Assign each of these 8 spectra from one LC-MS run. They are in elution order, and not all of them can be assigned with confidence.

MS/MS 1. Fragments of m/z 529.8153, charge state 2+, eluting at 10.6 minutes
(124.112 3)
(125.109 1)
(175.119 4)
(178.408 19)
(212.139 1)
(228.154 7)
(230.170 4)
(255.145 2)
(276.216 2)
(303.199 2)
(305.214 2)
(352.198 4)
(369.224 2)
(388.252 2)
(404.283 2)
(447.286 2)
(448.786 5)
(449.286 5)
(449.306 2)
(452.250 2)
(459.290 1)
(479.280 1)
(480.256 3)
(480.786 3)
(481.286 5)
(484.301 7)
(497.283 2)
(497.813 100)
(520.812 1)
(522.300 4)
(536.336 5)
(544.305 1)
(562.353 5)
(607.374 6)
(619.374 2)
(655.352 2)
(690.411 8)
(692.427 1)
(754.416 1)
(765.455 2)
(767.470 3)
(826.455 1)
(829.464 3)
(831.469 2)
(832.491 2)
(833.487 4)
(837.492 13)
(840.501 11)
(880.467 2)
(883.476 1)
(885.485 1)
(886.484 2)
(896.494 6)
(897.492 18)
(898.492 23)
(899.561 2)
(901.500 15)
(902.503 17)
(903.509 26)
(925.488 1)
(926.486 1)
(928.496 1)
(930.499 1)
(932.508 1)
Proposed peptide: (+304.21)-AAPVSGPR
Est. probability: 40%
Competing matches: (+304.21)-VSGAAPPR (10%)
Fragment annotation, assuming the first:
(124.112 3) [?]
(125.109 1) [?]
(175.119 4) [y1]
(178.408 19) [?]
(212.139 1) [?]
(228.154 7) [?]
(230.170 4) [?]
(255.145 2) [y2-17]
(276.216 2) [?]
(303.199 2) [?]
(305.214 2) [tag ion]
(352.198 4) [?]
(369.224 2) [?]
(388.252 2) [?]
(404.283 2) [?]
(447.286 2) [b2]
(448.786 5) [?]
(449.286 5) [?]
(449.306 2) [?]
(452.250 2) [?]
(459.290 1) [?]
(479.280 1) [?]
(480.256 3) [?]
(480.786 3) [?]
(481.286 5) [?]
(484.301 7) [?]
(497.283 2) [y5-18]
(497.813 100) [?]
(520.812 1) [prec-18(2+)]
(522.300 4) [?]
(536.336 5) [?]
(544.305 1) [?]
(562.353 5) [?]
(607.374 6) [?]
(619.374 2) [?]
(655.352 2) [?]
(690.411 8) [?]
(692.427 1) [?]
(754.416 1) [?]
(765.455 2) [?]
(767.470 3) [?]
(826.455 1) [?]
(829.464 3) [?]
(831.469 2) [?]
(832.491 2) [?]
(833.487 4) [?]
(837.492 13) [?]
(840.501 11) [?]
(880.467 2) [?]
(883.476 1) [?]
(885.485 1) [?]
(886.484 2) [?]
(896.494 6) [?]
(897.492 18) [?]
(898.492 23) [?]
(899.561 2) [?]
(901.500 15) [?]
(902.503 17) [?]
(903.509 26) [?]
(925.488 1) [?]
(926.486 1) [?]
(928.496 1) [?]
(930.499 1) [?]
(932.508 1) [?]

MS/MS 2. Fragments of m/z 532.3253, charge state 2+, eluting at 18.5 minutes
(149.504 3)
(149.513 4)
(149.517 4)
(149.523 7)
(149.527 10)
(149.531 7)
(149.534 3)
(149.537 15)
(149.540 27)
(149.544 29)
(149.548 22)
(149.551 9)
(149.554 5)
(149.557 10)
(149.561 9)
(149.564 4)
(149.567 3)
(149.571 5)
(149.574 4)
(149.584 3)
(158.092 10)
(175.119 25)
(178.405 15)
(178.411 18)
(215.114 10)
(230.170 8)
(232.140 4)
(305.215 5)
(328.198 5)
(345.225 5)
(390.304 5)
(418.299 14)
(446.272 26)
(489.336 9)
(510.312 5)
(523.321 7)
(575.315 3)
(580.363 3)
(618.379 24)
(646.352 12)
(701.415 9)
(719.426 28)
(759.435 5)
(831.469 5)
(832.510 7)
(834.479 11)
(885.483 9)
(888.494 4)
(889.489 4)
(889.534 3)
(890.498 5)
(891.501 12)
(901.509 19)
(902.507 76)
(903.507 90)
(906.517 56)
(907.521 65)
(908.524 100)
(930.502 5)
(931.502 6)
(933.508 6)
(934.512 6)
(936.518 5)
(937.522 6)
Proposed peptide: (+304.21)-LAETLGR
Est. probability: 98%
Taxon: Homo sapiens
Order not fixed by the main ion series: none
Fragment annotation:
(149.504 3) [?]
(149.513 4) [?]
(149.517 4) [?]
(149.523 7) [?]
(149.527 10) [?]
(149.531 7) [?]
(149.534 3) [?]
(149.537 15) [?]
(149.540 27) [?]
(149.544 29) [?]
(149.548 22) [?]
(149.551 9) [?]
(149.554 5) [?]
(149.557 10) [?]
(149.561 9) [?]
(149.564 4) [?]
(149.567 3) [?]
(149.571 5) [?]
(149.574 4) [?]
(149.584 3) [?]
(158.092 10) [y1-17]
(175.119 25) [y1]
(178.405 15) [?]
(178.411 18) [?]
(215.114 10) [y2-17]
(230.170 8) [?]
(232.140 4) [y2]
(305.215 5) [tag ion]
(328.198 5) [y3-17]
(345.225 5) [y3]
(390.304 5) [a1]
(418.299 14) [b1]
(446.272 26) [y4]
(489.336 9) [b2]
(510.312 5) [?]
(523.321 7) [prec-18(2+)]
(575.315 3) [y5]
(580.363 3) [?]
(618.379 24) [b3]
(646.352 12) [y6]
(701.415 9) [b4-18]
(719.426 28) [b4]
(759.435 5) [?]
(831.469 5) [?]
(832.510 7) [b5]
(834.479 11) [?]
(885.483 9) [?]
(888.494 4) [?]
(889.489 4) [?]
(889.534 3) [b6]
(890.498 5) [?]
(891.501 12) [?]
(901.509 19) [?]
(902.507 76) [?]
(903.507 90) [?]
(906.517 56) [?]
(907.521 65) [?]
(908.524 100) [?]
(930.502 5) [?]
(931.502 6) [?]
(933.508 6) [?]
(934.512 6) [?]
(936.518 5) [?]
(937.522 6) [?]

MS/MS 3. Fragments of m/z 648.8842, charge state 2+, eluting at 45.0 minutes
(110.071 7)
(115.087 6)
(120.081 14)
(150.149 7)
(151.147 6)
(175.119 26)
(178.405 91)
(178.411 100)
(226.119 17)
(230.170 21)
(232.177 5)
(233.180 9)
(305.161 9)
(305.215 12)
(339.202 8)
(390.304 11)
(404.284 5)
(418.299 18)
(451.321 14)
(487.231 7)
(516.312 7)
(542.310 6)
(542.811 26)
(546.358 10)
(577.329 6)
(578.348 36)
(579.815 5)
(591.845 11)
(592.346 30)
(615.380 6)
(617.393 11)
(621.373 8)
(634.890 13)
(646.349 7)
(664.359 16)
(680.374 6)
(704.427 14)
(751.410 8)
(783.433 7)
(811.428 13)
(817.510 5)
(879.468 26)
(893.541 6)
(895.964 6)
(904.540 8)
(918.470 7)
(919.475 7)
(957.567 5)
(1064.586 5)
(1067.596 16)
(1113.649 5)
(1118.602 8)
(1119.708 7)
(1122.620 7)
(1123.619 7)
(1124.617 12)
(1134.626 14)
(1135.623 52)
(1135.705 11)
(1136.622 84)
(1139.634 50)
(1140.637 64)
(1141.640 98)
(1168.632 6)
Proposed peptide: (+304.21)-LQASISAFR
Est. probability: 90%
Taxon: Homo sapiens
Order not fixed by the main ion series: A7-F8
Fragment annotation:
(110.071 7) [?]
(115.087 6) [?]
(120.081 14) [immonium F]
(150.149 7) [?]
(151.147 6) [?]
(175.119 26) [y1]
(178.405 91) [?]
(178.411 100) [?]
(226.119 17) [?]
(230.170 21) [?]
(232.177 5) [?]
(233.180 9) [?]
(305.161 9) [y2-17]
(305.215 12) [tag ion]
(339.202 8) [?]
(390.304 11) [a1]
(404.284 5) [?]
(418.299 18) [b1]
(451.321 14) [?]
(487.231 7) [?]
(516.312 7) [?]
(542.310 6) [?]
(542.811 26) [?]
(546.358 10) [b2]
(577.329 6) [?]
(578.348 36) [?]
(579.815 5) [?]
(591.845 11) [?]
(592.346 30) [?]
(615.380 6) [?]
(617.393 11) [b3]
(621.373 8) [?]
(634.890 13) [?]
(646.349 7) [?]
(664.359 16) [?]
(680.374 6) [y6]
(704.427 14) [b4]
(751.410 8) [y7]
(783.433 7) [?]
(811.428 13) [?]
(817.510 5) [b5]
(879.468 26) [y8]
(893.541 6) [?]
(895.964 6) [?]
(904.540 8) [b6]
(918.470 7) [?]
(919.475 7) [?]
(957.567 5) [b7-18]
(1064.586 5) [?]
(1067.596 16) [?]
(1113.649 5) [?]
(1118.602 8) [?]
(1119.708 7) [?]
(1122.620 7) [?]
(1123.619 7) [?]
(1124.617 12) [?]
(1134.626 14) [?]
(1135.623 52) [?]
(1135.705 11) [?]
(1136.622 84) [?]
(1139.634 50) [?]
(1140.637 64) [?]
(1141.640 98) [?]
(1168.632 6) [?]

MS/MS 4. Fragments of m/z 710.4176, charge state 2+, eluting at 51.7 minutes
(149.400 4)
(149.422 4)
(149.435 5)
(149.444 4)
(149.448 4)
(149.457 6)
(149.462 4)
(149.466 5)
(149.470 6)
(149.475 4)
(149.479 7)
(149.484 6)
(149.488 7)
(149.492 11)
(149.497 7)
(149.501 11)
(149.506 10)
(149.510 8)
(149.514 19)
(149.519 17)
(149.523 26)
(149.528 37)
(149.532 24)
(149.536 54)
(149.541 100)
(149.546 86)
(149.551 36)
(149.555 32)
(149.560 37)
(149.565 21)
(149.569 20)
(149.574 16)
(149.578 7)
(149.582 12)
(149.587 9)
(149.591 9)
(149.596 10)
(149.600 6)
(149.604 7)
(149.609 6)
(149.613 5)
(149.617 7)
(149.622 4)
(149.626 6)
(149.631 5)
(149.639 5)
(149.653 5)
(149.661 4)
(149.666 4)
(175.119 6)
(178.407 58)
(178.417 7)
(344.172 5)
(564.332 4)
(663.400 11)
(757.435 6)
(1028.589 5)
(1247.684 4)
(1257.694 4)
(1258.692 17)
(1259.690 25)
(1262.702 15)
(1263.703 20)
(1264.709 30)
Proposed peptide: (+304.21)-SATVPVSIWR
Est. probability: 90%
Taxon: Homo sapiens
Order not fixed by the main ion series: A2-T3, P5-W9
Fragment annotation:
(149.400 4) [?]
(149.422 4) [?]
(149.435 5) [?]
(149.444 4) [?]
(149.448 4) [?]
(149.457 6) [?]
(149.462 4) [?]
(149.466 5) [?]
(149.470 6) [?]
(149.475 4) [?]
(149.479 7) [?]
(149.484 6) [?]
(149.488 7) [?]
(149.492 11) [?]
(149.497 7) [?]
(149.501 11) [?]
(149.506 10) [?]
(149.510 8) [?]
(149.514 19) [?]
(149.519 17) [?]
(149.523 26) [?]
(149.528 37) [?]
(149.532 24) [?]
(149.536 54) [?]
(149.541 100) [?]
(149.546 86) [?]
(149.551 36) [?]
(149.555 32) [?]
(149.560 37) [?]
(149.565 21) [?]
(149.569 20) [?]
(149.574 16) [?]
(149.578 7) [?]
(149.582 12) [?]
(149.587 9) [?]
(149.591 9) [?]
(149.596 10) [?]
(149.600 6) [?]
(149.604 7) [?]
(149.609 6) [?]
(149.613 5) [?]
(149.617 7) [?]
(149.622 4) [?]
(149.626 6) [?]
(149.631 5) [?]
(149.639 5) [?]
(149.653 5) [?]
(149.661 4) [?]
(149.666 4) [?]
(175.119 6) [y1]
(178.407 58) [?]
(178.417 7) [?]
(344.172 5) [y2-17]
(564.332 4) [b3]
(663.400 11) [b4]
(757.435 6) [y6]
(1028.589 5) [y9]
(1247.684 4) [?]
(1257.694 4) [?]
(1258.692 17) [?]
(1259.690 25) [?]
(1262.702 15) [?]
(1263.703 20) [?]
(1264.709 30) [?]

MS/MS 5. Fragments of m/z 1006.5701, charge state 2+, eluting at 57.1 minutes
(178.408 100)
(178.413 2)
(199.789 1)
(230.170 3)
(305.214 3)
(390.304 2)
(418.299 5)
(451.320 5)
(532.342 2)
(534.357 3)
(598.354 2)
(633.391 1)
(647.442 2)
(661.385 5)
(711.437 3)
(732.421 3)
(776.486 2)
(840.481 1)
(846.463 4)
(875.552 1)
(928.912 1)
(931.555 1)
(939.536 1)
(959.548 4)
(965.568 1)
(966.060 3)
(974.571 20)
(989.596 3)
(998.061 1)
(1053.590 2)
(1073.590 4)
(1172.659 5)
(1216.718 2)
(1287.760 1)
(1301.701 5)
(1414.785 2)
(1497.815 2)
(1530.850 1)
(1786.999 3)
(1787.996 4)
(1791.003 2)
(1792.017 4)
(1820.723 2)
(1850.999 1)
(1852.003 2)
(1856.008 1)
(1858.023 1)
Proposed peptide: (+304.21)-LNEANLNVELM(+15.99)K(+304.21)
Est. probability: 99%
Taxon: Homo sapiens
Order not fixed by the main ion series: none
Fragment annotation:
(178.408 100) [?]
(178.413 2) [?]
(199.789 1) [?]
(230.170 3) [?]
(305.214 3) [tag ion]
(390.304 2) [a1]
(418.299 5) [b1]
(451.320 5) [y1]
(532.342 2) [b2]
(534.357 3) [y2-64]
(598.354 2) [y2]
(633.391 1) [a3]
(647.442 2) [y3-64]
(661.385 5) [b3]
(711.437 3) [y3]
(732.421 3) [b4]
(776.486 2) [y4-64]
(840.481 1) [y4]
(846.463 4) [b5]
(875.552 1) [y5-64]
(928.912 1) [?]
(931.555 1) [a6]
(939.536 1) [?]
(959.548 4) [b6]
(965.568 1) [?]
(966.060 3) [?]
(974.571 20) [prec-64(2+)]
(989.596 3) [y6-64]
(998.061 1) [prec-17(2+)]
(1053.590 2) [y6]
(1073.590 4) [b7]
(1172.659 5) [b8]
(1216.718 2) [y8-64]
(1287.760 1) [y9-64]
(1301.701 5) [b9]
(1414.785 2) [b10]
(1497.815 2) [b11-64]
(1530.850 1) [y11-64]
(1786.999 3) [?]
(1787.996 4) [?]
(1791.003 2) [?]
(1792.017 4) [?]
(1820.723 2) [?]
(1850.999 1) [?]
(1852.003 2) [?]
(1856.008 1) [?]
(1858.023 1) [?]

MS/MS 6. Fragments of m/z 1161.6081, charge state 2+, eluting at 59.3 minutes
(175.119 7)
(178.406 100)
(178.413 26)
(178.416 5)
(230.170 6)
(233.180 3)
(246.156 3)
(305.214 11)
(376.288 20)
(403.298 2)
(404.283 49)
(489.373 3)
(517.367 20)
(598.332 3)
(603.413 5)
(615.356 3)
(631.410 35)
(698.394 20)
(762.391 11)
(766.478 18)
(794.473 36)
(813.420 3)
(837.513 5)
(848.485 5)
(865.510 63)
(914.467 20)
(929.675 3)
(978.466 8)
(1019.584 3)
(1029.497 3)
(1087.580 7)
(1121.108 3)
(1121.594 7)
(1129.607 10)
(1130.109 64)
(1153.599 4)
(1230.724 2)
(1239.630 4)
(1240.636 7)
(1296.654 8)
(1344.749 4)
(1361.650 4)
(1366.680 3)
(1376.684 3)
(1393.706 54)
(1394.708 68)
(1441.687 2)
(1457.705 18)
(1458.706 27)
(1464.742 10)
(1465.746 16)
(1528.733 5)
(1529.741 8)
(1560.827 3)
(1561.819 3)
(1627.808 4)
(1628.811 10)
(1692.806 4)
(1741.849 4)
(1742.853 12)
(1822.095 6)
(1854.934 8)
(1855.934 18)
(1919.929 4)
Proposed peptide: (+304.21)-VLNYAPGPLDTDM(+15.99)QQLAR
Est. probability: 99%
Taxon: Homo sapiens
Order not fixed by the main ion series: P6-G7, P8-D10, T11-D12, Q14-L16
Fragment annotation:
(175.119 7) [y1]
(178.406 100) [?]
(178.413 26) [?]
(178.416 5) [?]
(230.170 6) [?]
(233.180 3) [?]
(246.156 3) [y2]
(305.214 11) [tag ion]
(376.288 20) [a1]
(403.298 2) [?]
(404.283 49) [b1]
(489.373 3) [a2]
(517.367 20) [b2]
(598.332 3) [y5-17]
(603.413 5) [a3]
(615.356 3) [y5]
(631.410 35) [b3]
(698.394 20) [y6-64]
(762.391 11) [y6]
(766.478 18) [a4]
(794.473 36) [b4]
(813.420 3) [y7-64]
(837.513 5) [a5]
(848.485 5) [b5-17]
(865.510 63) [b5]
(914.467 20) [y8-64]
(929.675 3) [?]
(978.466 8) [y8]
(1019.584 3) [b7]
(1029.497 3) [y9-64]
(1087.580 7) [?]
(1121.108 3) [?]
(1121.594 7) [?]
(1129.607 10) [prec-64(2+)]
(1130.109 64) [?]
(1153.599 4) [?]
(1230.724 2) [?]
(1239.630 4) [y11-64]
(1240.636 7) [?]
(1296.654 8) [y12-64]
(1344.749 4) [b10]
(1361.650 4) [?]
(1366.680 3) [?]
(1376.684 3) [?]
(1393.706 54) [y13-64]
(1394.708 68) [y13-64 iso1]
(1441.687 2) [?]
(1457.705 18) [y13]
(1458.706 27) [y13 iso1]
(1464.742 10) [y14-64]
(1465.746 16) [y14-64 iso1]
(1528.733 5) [y14]
(1529.741 8) [y14 iso1]
(1560.827 3) [b12]
(1561.819 3) [b12 iso1]
(1627.808 4) [y15-64]
(1628.811 10) [?]
(1692.806 4) [?]
(1741.849 4) [y16-64]
(1742.853 12) [?]
(1822.095 6) [?]
(1854.934 8) [y17-64]
(1855.934 18) [?]
(1919.929 4) [?]

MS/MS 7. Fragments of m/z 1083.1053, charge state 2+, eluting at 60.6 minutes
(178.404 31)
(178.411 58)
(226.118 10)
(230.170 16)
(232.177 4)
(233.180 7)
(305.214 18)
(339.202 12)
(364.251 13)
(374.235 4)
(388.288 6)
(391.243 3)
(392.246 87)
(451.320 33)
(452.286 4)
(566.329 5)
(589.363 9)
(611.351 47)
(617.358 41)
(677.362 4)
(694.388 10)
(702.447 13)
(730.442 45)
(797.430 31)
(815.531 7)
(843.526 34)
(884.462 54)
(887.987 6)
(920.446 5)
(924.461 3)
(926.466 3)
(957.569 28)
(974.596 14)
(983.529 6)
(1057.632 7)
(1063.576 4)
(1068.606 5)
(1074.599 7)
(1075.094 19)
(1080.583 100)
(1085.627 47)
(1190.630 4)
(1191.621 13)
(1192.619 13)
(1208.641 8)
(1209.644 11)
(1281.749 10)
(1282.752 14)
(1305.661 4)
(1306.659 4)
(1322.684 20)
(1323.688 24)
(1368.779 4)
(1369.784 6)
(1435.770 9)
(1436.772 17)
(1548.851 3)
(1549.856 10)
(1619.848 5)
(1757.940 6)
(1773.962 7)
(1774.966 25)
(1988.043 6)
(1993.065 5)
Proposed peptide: (+304.21)-SPQLLNQPVSWC(+57.02)K(+304.21)
Est. probability: 99%
Taxon: Homo sapiens
Order not fixed by the main ion series: P2-Q3
Fragment annotation:
(178.404 31) [?]
(178.411 58) [?]
(226.118 10) [int(PQ)]
(230.170 16) [?]
(232.177 4) [?]
(233.180 7) [?]
(305.214 18) [tag ion]
(339.202 12) [int(PQL)]
(364.251 13) [a1]
(374.235 4) [?]
(388.288 6) [?]
(391.243 3) [?]
(392.246 87) [b1]
(451.320 33) [y1]
(452.286 4) [int(PQLL)]
(566.329 5) [int(PQLLN)]
(589.363 9) [a3]
(611.351 47) [y2]
(617.358 41) [b3]
(677.362 4) [?]
(694.388 10) [int(PQLLNQ)]
(702.447 13) [a4]
(730.442 45) [b4]
(797.430 31) [y3]
(815.531 7) [a5]
(843.526 34) [b5]
(884.462 54) [y4]
(887.987 6) [?]
(920.446 5) [?]
(924.461 3) [?]
(926.466 3) [?]
(957.569 28) [b6]
(974.596 14) [?]
(983.529 6) [y5]
(1057.632 7) [a7]
(1063.576 4) [?]
(1068.606 5) [b7-17]
(1074.599 7) [prec-17(2+)]
(1075.094 19) [?]
(1080.583 100) [y6]
(1085.627 47) [b7]
(1190.630 4) [y7-18]
(1191.621 13) [y7-17]
(1192.619 13) [y7-17 iso1]
(1208.641 8) [y7]
(1209.644 11) [y7 iso1]
(1281.749 10) [b9]
(1282.752 14) [b9 iso1]
(1305.661 4) [y8-17]
(1306.659 4) [y8-17 iso1]
(1322.684 20) [y8]
(1323.688 24) [y8 iso1]
(1368.779 4) [b10]
(1369.784 6) [b10 iso1]
(1435.770 9) [y9]
(1436.772 17) [?]
(1548.851 3) [y10]
(1549.856 10) [?]
(1619.848 5) [?]
(1757.940 6) [?]
(1773.962 7) [y12]
(1774.966 25) [?]
(1988.043 6) [?]
(1993.065 5) [?]

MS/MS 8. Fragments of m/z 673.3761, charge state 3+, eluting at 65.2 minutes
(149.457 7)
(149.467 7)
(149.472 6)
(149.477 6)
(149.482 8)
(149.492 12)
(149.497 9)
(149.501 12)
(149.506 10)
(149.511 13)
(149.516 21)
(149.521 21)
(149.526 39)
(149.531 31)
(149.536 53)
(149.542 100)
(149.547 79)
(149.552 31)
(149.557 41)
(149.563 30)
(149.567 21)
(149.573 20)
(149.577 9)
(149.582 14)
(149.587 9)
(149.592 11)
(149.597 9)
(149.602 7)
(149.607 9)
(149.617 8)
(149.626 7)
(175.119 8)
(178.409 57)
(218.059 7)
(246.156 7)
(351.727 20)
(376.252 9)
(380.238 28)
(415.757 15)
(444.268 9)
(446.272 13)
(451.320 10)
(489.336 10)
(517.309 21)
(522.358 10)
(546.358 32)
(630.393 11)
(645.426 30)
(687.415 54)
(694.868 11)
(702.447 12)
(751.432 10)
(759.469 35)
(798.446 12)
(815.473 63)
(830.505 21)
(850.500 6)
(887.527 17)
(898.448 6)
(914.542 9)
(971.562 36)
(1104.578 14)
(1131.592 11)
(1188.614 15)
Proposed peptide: (+304.21)-ALGVGGAGC(+57.02)GVQGLASLAR
Est. probability: 99%
Taxon: Homo sapiens
Order not fixed by the main ion series: S16-L17
Fragment annotation:
(149.457 7) [?]
(149.467 7) [?]
(149.472 6) [?]
(149.477 6) [?]
(149.482 8) [?]
(149.492 12) [?]
(149.497 9) [?]
(149.501 12) [?]
(149.506 10) [?]
(149.511 13) [?]
(149.516 21) [?]
(149.521 21) [?]
(149.526 39) [?]
(149.531 31) [?]
(149.536 53) [?]
(149.542 100) [?]
(149.547 79) [?]
(149.552 31) [?]
(149.557 41) [?]
(149.563 30) [?]
(149.567 21) [?]
(149.573 20) [?]
(149.577 9) [?]
(149.582 14) [?]
(149.587 9) [?]
(149.592 11) [?]
(149.597 9) [?]
(149.602 7) [?]
(149.607 9) [?]
(149.617 8) [?]
(149.626 7) [?]
(175.119 8) [y1]
(178.409 57) [?]
(218.059 7) [?]
(246.156 7) [y2]
(351.727 20) [?]
(376.252 9) [b1]
(380.238 28) [?]
(415.757 15) [?]
(444.268 9) [?]
(446.272 13) [y4]
(451.320 10) [?]
(489.336 10) [b2]
(517.309 21) [y5]
(522.358 10) [?]
(546.358 32) [b3]
(630.393 11) [y6]
(645.426 30) [b4]
(687.415 54) [y7]
(694.868 11) [?]
(702.447 12) [b5]
(751.432 10) [?]
(759.469 35) [b6]
(798.446 12) [y8-17]
(815.473 63) [y8]
(830.505 21) [b7]
(850.500 6) [?]
(887.527 17) [b8]
(898.448 6) [?]
(914.542 9) [y9]
(971.562 36) [y10]
(1104.578 14) [b10]
(1131.592 11) [y11]
(1188.614 15) [y12]

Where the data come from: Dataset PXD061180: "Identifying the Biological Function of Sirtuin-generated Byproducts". Taxon: Homo sapiens. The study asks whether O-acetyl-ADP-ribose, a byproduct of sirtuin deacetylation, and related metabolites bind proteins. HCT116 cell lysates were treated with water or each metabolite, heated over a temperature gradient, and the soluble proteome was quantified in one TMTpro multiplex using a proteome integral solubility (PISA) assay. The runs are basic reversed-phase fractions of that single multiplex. Sample conditions: strain: HCT116; material: cell lysate; extract: soluble fraction after 48-58 °C heat gradient; multiplexed treatments: water control, O-acetyl-ADP-ribose, ADP-ribose, nicotinamide, NAD, AMP (1 mM each). Proteolysis was carried out with trypsin. MS2 spectra: HCD, acquired on Orbitrap Fusion Lumos.